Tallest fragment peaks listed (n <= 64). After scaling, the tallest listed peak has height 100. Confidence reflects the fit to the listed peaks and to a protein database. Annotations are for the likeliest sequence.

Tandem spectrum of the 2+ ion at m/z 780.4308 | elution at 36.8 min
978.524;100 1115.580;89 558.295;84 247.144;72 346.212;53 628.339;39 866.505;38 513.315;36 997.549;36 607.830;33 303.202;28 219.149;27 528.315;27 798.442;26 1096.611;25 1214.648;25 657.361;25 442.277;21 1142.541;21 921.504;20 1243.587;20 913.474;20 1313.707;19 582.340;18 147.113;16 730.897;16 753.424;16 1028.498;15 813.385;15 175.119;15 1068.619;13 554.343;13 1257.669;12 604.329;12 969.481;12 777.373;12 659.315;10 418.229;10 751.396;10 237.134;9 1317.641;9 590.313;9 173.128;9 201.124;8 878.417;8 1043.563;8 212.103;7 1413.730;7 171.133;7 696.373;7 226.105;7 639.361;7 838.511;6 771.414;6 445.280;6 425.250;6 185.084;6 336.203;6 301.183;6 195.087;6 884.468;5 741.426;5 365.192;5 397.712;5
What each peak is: 147.113 (y1), 303.202 (y3), 418.229 (y4), 604.329 (y6), 751.396 (y7), 921.504 (y9), 978.524 (y10), 1115.580 (y11), 558.295 (y11^2+), 1214.648 (y12), 607.830 (y12^2+), 1313.707 (y13), 657.361 (y13^2+), 730.897 (y14^2+), 247.144 (b2), 346.212 (b3), 445.280 (b4), 582.340 (b5), 639.361 (b6), 1043.563 (b10), 1257.669 (b12), 219.149 (a2), 554.343 (a5), 195.087 (int(HG)), 237.134 (int(VH)), 336.203 (int(VVH)), 365.192 (int(HGGL))
Likeliest peptide: VFVVHGGLFSVDGVK
Match probability: 99%
Precursor error: -2.4 ppm; Intensity explained: 58%; Backbone bonds with an ion: 12 of 14; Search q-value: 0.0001; Precursor neutral mass: 1558.847 Da
Looks chimeric with: ISGERPIIMVTNDDGIDAPGLR (3+, m/z 780.40): 175.119 (y1), 201.124 (b2), 442.277 (y4), 513.315 (y5), 628.339 (y6), 741.426 (y7), 753.424 (b7), 798.442 (y8), 866.505 (b8), 913.474 (y9), 997.549 (b9), 1028.498 (y10), 1096.611 (b10), 1142.541 (y11), 1243.587 (y12)

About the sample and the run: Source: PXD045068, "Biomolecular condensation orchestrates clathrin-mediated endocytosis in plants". The sample is from Arabidopsis thaliana. The study asks how the disordered TPLATE complex subunits AtEH1 and AtEH2 drive biomolecular condensation during clathrin-mediated endocytosis in plants. Proximity labelling with AtEH1 fused to TurboID in Arabidopsis cell suspension cultures identified proximal proteins, compared against a large set of TurboID experiments with unrelated baits. Sample details: strain: PSB-D; material: cell suspension culture. Proteins were cut into peptides with trypsin. Instrument | Q Exactive.